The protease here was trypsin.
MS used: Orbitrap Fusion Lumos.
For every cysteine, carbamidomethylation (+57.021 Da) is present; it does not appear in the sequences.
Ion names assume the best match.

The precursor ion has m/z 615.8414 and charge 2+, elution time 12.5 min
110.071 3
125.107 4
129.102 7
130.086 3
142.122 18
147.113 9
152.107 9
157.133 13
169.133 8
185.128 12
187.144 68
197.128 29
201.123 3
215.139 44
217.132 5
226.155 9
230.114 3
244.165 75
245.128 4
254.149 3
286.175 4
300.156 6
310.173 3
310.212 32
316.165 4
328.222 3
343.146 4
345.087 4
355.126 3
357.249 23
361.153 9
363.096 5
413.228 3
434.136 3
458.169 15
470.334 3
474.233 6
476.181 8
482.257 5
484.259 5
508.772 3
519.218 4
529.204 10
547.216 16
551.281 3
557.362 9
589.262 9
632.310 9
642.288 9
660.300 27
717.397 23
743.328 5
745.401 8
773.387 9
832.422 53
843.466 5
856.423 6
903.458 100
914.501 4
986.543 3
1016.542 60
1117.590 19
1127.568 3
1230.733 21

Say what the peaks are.
* 147.11 = y1 +K
* 244.17 = y2 +P
* 357.25 = y3 +L
* 470.33 = y4 +L
* 557.36 = y5 +S
* 717.40 = y6 +C
* 832.42 = y7 +D
* 903.46 = y8 +A
* 1016.54 = y9 +L
* 508.77 = y9²⁺
* 1117.59 = y10 +T
* 215.14 = b2 +LT
* 328.22 = b3 +L
* 129.10 = y1-H2O
* 130.09 = y1-NH3
* 226.16 = y2-H2O
* 197.13 = b2-H2O
* 310.21 = b3-H2O
* 856.42 = b8-H2O
* 187.14 = a2
* 157.13 = LA-CO internal
* 185.13 = LA internal
* 201.12 = SL internal
* 286.18 = TLA internal
* 300.16 = LAD internal
* 345.09 = DCS-H2O internal
* 361.15 = CSL internal
* 363.10 = DCS internal
* 434.14 = ADCS internal
* 474.23 = CSLL internal
* 476.18 = DCSL internal

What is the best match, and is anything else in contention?
LTLADCSLLPK (near certain)

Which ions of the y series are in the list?
y1, y2, y3, y4, y5, y6, y7, y8, y9 and y10.